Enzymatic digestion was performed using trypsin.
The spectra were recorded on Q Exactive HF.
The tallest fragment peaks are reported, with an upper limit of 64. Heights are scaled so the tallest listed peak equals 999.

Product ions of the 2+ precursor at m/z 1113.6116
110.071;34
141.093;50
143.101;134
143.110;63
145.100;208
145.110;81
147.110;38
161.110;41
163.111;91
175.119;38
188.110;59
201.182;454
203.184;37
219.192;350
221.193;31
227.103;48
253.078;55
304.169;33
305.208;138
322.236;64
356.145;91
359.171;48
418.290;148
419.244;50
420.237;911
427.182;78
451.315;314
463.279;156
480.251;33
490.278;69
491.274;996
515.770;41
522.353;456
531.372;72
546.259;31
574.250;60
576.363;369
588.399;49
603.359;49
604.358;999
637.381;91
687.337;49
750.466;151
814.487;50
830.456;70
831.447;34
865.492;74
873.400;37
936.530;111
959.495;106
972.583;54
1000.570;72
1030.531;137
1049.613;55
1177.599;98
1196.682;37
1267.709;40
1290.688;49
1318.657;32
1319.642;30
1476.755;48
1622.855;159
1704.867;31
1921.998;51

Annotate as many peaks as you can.
ion	m/z
int PE	227.103
int PEE	356.145
b1	420.237
int PEEA	427.182
y1	451.315
a2	463.279
b2	491.274
y2	522.353
int PEEAF	574.250
a3	576.363
b3	604.358
y3	637.381
int PEEAFI	687.337
y4	750.466
b5	830.456
y5	865.492
y6	936.530
b6	959.495
b7	1030.531
y7	1049.613
b8	1177.599
y8	1196.682
y9	1267.709
b9	1290.688
b11	1476.755
y12	1622.855
b13	1704.867

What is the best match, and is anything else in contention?
(itraq8)-DALPEEAFIADLDAK(itraq8) (almost certain, 99%)

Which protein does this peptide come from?
ATP citrate synthase (C7M84_016871, A0A3R7PAD7), residues 152 to 166.